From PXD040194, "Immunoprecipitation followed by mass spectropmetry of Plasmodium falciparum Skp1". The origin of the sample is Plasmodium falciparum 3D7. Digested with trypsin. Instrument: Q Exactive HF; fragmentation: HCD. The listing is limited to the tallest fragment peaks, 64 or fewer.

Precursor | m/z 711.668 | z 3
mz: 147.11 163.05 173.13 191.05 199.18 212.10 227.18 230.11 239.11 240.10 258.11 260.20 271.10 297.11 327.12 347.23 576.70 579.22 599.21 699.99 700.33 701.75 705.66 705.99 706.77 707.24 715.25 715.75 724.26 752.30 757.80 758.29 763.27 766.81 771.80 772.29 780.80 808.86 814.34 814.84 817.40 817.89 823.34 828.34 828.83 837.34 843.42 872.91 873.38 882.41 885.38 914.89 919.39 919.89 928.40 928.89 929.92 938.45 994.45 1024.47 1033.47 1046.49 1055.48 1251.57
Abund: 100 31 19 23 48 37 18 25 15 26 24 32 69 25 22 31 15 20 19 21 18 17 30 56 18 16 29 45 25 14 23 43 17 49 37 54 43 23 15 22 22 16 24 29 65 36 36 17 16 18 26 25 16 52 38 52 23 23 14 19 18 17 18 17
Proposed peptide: no confident match
Neutral mass: 2131.982 Da